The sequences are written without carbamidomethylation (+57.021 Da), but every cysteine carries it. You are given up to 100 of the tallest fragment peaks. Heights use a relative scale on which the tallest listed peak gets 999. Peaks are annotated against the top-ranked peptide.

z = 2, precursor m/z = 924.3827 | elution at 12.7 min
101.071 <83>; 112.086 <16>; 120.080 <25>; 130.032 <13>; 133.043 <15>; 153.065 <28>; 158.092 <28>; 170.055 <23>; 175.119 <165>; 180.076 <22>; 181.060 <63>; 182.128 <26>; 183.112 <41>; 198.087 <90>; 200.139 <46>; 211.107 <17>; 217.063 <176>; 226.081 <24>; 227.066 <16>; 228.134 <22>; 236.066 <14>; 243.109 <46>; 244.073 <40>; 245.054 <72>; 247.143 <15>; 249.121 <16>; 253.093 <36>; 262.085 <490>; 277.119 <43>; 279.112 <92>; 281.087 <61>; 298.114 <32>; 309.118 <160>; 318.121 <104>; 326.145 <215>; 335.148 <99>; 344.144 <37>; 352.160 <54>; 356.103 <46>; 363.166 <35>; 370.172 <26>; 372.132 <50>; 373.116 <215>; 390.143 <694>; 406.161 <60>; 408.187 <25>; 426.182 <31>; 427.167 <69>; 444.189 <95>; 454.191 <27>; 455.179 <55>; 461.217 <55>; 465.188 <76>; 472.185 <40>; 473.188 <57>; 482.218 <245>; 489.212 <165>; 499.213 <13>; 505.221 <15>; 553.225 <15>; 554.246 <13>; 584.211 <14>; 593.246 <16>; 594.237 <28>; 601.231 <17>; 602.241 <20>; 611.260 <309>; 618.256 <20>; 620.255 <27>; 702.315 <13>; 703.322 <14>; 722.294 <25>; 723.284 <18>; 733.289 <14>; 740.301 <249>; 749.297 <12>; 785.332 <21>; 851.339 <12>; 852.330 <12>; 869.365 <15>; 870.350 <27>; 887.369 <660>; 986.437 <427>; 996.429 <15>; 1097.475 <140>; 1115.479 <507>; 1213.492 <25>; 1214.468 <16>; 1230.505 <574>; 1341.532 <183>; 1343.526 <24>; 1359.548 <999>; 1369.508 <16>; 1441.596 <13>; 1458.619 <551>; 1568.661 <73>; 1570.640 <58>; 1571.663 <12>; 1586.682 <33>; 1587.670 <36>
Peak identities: {"imm. Q": 101.071, "imm. R-NH3": 112.086, "imm. F": 120.080, "imm. C(cam)": 133.043, "y1-NH3": 158.092, "y1": 175.119, "b2-CH4SO": 198.087, "QV-CO internal": 200.139, "QV internal": 228.134, "NQ internal": 243.109, "b2-H2O": 244.073, "VF internal": 247.143, "FE-CO internal": 249.121, "b2": 262.085, "FE internal": 277.119, "y2-NH3": 318.121, "b3-CH4SO": 326.145, "y2": 335.148, "VED internal": 344.144, "b3-H2O": 372.132, "b3-NH3": 373.116, "b3": 390.143, "FEE internal": 406.161, "a4": 461.217, "y3-NH3": 465.188, "b4-NH3": 472.185, "VEDE internal": 473.188, "y3": 482.218, "b4": 489.212, "FEEF internal": 553.225, "y4-H2O": 593.246, "y4-NH3": 594.237, "b5-NH3": 601.231, "y4": 611.260, "b5": 618.256, "y5-H2O": 722.294, "y5": 740.301, "y12-NH3 2+": 785.332, "y6-H2O": 869.365, "y6-NH3": 870.350, "y6": 887.369, "y7": 986.437, "y8-H2O": 1097.475, "y8": 1115.479, "y9": 1230.505, "y10-H2O": 1341.532, "y10": 1359.548, "y11-NH3": 1441.596, "y11": 1458.619, "y12-H2O": 1568.661, "y12": 1586.682}
Rank 1: M(ox)NQVEDEVFEEFCR [99%]
Modified residues: oxidation on M1
Formula: C77H114N20O29S2
Precursor mass error: +0.3 ppm
Matched intensity: 82%
Bonds covered: 12 of 13
Neutral mass: 1846.751 Da
Residues the ladder does not order: M1-N2

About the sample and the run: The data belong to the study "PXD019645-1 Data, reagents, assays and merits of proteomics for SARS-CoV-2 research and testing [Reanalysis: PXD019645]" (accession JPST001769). Proteins were subjected to digestion with trypsin. The instrument used was Orbitrap Fusion Lumos.